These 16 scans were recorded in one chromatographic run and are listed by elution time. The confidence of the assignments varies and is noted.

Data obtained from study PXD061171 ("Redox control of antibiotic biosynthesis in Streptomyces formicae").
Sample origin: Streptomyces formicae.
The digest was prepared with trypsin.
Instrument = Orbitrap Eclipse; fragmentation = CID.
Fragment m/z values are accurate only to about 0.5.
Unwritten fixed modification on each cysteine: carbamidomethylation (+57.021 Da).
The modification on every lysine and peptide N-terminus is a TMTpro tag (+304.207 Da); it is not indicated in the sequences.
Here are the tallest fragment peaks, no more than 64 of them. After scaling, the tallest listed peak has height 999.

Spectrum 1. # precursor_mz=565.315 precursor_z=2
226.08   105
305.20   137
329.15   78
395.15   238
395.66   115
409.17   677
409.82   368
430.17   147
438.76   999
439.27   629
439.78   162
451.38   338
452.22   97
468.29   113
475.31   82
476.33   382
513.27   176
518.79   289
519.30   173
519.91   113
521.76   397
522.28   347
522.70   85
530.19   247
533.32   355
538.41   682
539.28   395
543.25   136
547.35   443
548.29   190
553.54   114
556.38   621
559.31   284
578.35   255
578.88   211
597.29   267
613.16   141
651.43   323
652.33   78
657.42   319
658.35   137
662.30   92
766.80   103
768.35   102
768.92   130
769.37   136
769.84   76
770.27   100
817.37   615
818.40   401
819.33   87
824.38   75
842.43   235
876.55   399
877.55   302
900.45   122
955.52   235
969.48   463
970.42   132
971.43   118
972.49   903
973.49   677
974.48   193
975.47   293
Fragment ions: b1 = 468.29, y4 = 476.33, y5 = 533.32, parent-H2O 2+ = 556.38, b2 = 597.29, y6 = 662.30, b5-H2O = 824.38, b5 = 842.43, b6 = 955.52
Candidates:
* YEGSTLR - likely

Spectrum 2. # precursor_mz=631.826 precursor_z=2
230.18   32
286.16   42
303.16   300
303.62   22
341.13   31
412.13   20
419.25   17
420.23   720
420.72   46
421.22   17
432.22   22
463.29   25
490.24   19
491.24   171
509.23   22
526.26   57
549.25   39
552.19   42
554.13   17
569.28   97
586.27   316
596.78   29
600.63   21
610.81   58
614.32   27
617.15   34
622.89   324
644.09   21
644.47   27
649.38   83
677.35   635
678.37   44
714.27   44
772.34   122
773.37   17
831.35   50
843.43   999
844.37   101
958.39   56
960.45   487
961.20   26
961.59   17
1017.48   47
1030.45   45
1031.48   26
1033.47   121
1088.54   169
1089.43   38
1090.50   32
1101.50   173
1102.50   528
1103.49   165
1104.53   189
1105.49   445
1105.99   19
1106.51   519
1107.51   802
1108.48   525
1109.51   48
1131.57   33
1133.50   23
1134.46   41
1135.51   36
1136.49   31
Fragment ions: y3-NH3 = 286.16, y3 = 303.16, b1 = 420.23, y4 = 432.22, a2 = 463.29, b2 = 491.24, y6-NH3 = 569.28, y6 = 586.27, parent-H2O 2+ = 622.89, a3 = 649.38, b3 = 677.35, b3 M+1 = 678.37, y7 = 772.34, y7 M+1 = 773.37, b5 = 831.35, y8 = 843.43, y8 M+1 = 844.37, b6 = 960.45, b7 = 1017.48, b8 = 1088.54, b8 M+1 = 1089.43
Candidates:
* DAWPGEGAR - very likely
Modifications: only the fixed ones

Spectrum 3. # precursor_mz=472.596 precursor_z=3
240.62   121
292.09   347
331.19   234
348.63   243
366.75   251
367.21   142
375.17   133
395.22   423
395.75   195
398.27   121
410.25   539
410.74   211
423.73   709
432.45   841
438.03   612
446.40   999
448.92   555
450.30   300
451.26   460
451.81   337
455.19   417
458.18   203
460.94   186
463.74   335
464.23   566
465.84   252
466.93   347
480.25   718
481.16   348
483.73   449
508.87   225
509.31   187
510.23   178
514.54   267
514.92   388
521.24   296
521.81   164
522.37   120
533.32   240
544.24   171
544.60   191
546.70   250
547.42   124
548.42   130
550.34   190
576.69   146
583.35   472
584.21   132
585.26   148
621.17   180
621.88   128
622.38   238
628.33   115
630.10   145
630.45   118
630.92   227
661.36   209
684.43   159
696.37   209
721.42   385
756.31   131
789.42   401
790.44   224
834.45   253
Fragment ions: y3 = 451.26, y7 2+ = 463.74, parent-H2O 3+ = 466.93, b6 2+ = 483.73, b3 = 548.42, y5 = 721.42
Candidates:
* ADGFRNYLR - toss-up

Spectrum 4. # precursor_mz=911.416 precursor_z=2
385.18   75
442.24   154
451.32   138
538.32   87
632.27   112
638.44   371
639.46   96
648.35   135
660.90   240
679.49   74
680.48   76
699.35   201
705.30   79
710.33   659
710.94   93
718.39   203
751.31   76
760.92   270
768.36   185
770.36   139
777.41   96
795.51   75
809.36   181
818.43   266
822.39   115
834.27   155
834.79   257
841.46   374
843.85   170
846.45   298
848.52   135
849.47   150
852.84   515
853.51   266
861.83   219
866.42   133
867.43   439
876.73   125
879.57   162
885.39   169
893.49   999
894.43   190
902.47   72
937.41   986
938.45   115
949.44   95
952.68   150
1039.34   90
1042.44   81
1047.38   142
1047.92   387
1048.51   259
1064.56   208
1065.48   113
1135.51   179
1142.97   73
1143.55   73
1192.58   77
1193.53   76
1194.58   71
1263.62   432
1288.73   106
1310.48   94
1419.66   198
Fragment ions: no ion series assigned
Candidates: not identified

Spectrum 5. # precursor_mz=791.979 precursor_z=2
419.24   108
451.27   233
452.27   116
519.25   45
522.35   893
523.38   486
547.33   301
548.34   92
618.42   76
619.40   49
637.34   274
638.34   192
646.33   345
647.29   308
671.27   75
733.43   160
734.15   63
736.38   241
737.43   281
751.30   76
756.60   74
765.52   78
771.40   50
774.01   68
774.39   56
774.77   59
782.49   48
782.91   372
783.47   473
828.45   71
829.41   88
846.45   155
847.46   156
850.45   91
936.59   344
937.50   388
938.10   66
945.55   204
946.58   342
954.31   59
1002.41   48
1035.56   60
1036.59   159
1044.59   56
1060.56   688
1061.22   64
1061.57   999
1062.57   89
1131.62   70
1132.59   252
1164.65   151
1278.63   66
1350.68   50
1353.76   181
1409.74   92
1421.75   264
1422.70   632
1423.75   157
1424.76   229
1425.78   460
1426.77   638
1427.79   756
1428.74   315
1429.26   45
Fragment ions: b1 = 419.24, y1 = 451.27, a2 = 519.25, y2 = 522.35, b2 = 547.33, b2 M+1 = 548.34, a3 = 618.42, y3 = 637.34, b3 = 646.33, b4 = 733.43, y4 = 736.38, parent-H2O 2+ = 782.91, b5-H2O = 828.45, b5-NH3 = 829.41, b5 = 846.45, y6 = 936.59, b6 = 945.55, y7 = 1035.56, b7 = 1060.56, b8 = 1131.62
Candidates:
* NQVSIVDAK as its M+1 isotope - very likely
Modifications: only the fixed ones

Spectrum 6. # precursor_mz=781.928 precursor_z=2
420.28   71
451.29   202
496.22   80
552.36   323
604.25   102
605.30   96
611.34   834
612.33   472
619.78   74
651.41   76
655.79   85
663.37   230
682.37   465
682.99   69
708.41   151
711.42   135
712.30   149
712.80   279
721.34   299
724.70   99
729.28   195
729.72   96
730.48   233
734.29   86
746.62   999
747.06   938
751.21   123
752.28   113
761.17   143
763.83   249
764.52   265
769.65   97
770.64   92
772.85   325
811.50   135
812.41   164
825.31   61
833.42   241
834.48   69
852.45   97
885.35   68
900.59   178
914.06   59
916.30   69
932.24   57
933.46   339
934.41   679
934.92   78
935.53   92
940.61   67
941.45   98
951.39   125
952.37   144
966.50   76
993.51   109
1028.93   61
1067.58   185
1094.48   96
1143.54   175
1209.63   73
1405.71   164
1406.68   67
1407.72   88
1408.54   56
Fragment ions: b3 = 663.37, y6 = 730.48, b4 = 734.29, parent-H2O 2+ = 772.85, y7-H2O = 811.50, b5 = 833.42, b5 M+1 = 834.48, y8 = 900.59, y10 = 1143.54
Candidates:
* DQDAVPPVYVR - toss-up

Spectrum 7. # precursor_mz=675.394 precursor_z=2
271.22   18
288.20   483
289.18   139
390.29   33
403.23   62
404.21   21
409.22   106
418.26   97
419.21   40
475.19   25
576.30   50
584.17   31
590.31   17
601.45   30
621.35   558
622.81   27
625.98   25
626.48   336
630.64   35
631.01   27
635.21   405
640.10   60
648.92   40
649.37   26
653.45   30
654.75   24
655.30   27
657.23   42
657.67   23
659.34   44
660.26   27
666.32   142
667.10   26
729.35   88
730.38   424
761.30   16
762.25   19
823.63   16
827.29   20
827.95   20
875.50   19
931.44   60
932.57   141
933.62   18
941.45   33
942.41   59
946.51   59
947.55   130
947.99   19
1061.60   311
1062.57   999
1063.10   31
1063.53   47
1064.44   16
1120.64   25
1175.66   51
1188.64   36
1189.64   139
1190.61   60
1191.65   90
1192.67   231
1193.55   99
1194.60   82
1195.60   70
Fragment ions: b1 = 418.26, b2 = 475.19, b3 = 590.31, parent-H2O 2+ = 666.32, b4-NH3 = 729.35, y8 = 932.57, y8 M+1 = 933.62, b7 = 1061.60, b8 = 1175.66
Candidates:
* LGDRTLTNR - toss-up

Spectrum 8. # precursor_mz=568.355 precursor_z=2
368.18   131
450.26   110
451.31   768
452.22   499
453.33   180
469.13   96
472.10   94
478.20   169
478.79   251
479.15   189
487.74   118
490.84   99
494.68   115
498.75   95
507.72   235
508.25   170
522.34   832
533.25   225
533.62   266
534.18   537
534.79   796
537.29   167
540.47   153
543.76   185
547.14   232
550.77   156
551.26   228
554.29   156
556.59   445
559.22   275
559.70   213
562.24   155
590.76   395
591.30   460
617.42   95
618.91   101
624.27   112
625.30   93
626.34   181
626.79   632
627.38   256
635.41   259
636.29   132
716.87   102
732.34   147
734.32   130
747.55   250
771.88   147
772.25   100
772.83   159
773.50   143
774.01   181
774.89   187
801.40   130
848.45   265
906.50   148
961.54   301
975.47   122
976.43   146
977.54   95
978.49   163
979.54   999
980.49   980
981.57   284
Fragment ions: parent-H2O 2+ = 559.22, y5 = 617.42, b4 = 747.55, b5 = 848.45, b6 = 961.54
Candidates:
* TILDTIR - long shot
* VITETLR - long shot
* VLTETLR - long shot

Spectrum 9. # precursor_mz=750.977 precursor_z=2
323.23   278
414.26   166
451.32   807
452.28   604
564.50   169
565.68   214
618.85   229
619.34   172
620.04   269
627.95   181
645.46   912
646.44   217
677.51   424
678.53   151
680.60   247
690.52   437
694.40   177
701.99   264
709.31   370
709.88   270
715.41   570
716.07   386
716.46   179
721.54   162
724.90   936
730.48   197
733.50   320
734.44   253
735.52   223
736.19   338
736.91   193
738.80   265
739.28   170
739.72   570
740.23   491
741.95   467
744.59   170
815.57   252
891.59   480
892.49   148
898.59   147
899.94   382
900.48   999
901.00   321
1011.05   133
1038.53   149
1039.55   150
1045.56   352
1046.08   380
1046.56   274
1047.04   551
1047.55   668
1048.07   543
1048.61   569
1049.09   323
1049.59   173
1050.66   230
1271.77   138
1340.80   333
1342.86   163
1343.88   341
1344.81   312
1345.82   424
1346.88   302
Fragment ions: y1 = 451.32, y2 = 564.50, y3 = 677.51, y3 M+1 = 678.53, parent-H2O 2+ = 741.95, b7 = 1050.66
Candidates:
* FAMGLLLK - long shot

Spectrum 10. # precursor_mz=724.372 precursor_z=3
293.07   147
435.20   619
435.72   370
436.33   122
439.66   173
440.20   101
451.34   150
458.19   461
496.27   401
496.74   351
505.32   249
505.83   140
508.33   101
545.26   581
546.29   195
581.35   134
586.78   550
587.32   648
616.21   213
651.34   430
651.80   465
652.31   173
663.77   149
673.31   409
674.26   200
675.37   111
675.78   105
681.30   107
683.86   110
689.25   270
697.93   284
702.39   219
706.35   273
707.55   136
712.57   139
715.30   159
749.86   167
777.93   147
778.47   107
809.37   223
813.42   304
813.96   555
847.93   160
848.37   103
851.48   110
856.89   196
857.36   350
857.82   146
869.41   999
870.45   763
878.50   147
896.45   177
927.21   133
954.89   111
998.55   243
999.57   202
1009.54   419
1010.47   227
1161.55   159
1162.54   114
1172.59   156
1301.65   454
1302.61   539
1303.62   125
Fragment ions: no ion series assigned
Candidates: no peptide assigned

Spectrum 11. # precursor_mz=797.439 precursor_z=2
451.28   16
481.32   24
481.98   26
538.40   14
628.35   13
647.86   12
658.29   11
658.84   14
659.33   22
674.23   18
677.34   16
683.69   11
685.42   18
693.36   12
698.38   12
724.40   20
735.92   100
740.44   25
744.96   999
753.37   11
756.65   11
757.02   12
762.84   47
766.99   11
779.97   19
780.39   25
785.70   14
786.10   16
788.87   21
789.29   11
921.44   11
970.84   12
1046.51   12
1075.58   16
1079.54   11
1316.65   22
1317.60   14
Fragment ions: no ion series assigned
Candidates: no reliable match

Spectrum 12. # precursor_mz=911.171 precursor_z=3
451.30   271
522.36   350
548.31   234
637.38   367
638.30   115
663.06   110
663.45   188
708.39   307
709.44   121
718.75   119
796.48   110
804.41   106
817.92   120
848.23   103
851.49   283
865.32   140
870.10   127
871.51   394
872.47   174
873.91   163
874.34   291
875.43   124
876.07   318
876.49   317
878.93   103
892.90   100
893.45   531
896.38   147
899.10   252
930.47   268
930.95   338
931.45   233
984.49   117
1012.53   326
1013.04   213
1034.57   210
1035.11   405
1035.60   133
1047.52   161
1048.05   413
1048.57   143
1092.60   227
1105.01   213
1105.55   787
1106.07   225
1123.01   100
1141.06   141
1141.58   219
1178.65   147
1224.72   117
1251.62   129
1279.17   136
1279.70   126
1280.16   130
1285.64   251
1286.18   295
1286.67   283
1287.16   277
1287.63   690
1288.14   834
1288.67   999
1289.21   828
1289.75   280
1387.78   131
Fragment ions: no ion series assigned
Candidates: unassigned

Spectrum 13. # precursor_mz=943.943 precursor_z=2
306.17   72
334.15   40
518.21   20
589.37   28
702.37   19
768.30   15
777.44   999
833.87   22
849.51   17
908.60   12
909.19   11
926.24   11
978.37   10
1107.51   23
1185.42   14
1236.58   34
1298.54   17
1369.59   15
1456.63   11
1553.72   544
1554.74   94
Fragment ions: b8 = 1236.58
Candidates:
* EDDEDWAATFEVR - toss-up

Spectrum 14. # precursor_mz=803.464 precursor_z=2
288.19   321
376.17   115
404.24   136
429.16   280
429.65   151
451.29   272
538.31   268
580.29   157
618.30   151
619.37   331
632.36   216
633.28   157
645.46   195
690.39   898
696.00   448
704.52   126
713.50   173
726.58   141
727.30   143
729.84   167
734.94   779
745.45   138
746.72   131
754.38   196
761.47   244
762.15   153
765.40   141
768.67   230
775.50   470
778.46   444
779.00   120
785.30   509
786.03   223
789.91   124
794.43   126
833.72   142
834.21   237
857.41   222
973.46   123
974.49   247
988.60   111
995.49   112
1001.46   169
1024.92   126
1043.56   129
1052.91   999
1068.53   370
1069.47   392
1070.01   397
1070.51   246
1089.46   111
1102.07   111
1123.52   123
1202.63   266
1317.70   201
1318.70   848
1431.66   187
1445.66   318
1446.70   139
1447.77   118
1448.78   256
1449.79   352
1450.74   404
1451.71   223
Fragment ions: no ion series assigned
Candidates: not identified

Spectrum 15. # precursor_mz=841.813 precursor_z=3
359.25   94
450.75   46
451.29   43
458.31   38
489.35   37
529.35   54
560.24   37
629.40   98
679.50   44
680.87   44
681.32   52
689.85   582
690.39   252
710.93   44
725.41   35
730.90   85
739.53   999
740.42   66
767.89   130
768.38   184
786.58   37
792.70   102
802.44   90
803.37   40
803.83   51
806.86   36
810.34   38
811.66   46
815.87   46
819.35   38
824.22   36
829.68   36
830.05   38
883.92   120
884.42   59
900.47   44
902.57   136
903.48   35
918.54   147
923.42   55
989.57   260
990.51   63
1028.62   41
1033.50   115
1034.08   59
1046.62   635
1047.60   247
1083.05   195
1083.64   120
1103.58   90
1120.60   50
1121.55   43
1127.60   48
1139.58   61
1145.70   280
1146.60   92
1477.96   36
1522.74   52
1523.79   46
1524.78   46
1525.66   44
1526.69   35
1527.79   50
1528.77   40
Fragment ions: no ion series assigned
Candidates: no peptide assigned

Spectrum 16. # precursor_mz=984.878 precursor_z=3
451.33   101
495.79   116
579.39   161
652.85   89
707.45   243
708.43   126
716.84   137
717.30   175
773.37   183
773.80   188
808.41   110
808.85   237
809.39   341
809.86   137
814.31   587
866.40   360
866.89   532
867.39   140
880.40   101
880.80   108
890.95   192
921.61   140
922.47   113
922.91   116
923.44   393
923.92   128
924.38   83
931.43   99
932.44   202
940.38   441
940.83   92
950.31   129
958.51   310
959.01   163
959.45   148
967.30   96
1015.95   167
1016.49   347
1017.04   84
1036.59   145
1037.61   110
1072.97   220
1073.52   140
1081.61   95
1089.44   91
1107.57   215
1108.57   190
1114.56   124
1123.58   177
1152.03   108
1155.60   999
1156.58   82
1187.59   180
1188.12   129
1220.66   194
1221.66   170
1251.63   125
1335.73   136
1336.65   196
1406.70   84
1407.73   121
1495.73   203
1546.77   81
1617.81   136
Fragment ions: no ion series assigned
Candidates: none found